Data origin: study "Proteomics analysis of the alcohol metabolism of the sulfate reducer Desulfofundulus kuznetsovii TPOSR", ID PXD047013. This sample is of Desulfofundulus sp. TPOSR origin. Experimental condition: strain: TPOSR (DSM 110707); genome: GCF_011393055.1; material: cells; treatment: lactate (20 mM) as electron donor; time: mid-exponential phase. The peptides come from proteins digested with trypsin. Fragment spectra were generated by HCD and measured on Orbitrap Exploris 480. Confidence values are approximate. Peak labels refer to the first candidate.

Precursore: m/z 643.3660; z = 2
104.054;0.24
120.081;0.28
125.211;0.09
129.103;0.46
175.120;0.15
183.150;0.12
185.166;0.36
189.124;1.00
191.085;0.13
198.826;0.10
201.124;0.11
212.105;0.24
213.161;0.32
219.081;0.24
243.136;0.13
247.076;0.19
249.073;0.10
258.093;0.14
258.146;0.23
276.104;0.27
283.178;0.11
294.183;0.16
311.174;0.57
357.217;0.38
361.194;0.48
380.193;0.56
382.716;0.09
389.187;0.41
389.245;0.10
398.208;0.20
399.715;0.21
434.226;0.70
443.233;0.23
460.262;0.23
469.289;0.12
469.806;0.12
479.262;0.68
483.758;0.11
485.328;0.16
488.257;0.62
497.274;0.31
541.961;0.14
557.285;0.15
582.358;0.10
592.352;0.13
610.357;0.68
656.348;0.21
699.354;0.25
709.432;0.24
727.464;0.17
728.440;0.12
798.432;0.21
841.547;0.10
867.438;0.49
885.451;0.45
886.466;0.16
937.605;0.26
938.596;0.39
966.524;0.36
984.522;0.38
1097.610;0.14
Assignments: y2 at 189.124 | internal PNVSVI at 610.357 | b5 at 488.257 | internal VPN at 311.174 | b9-H2O at 867.438 | a4 at 361.194 | b9 at 885.451 | b4 at 389.187 | b10 at 984.522 | internal SGLV at 357.217 | b10-H2O at 966.524 | internal PNVSV at 497.274 | b3 at 276.104 | b7 at 699.354 | M immonium at 104.054 | b2 at 219.081 | internal SGL at 258.146 | a5 at 460.262 | b8 at 798.432 | internal PNVS at 398.208 | b3-H2O at 258.093 | b11 at 1097.610 | a2 at 191.085
Rank 1: MSGLVPNVSVIVA
Reliability: 99%
Modifications: none; Elemental formula: C57H100N14O17S; Precursor error: +4.9 ppm; Intensity explained: 51%; Cleavages seen: 9 of 12; Measured neutral mass: 1284.717 Da; Cleavage: one end was not made by the enzyme; Order not shown by the fragments: M1-S2, P6-N7, V12-A13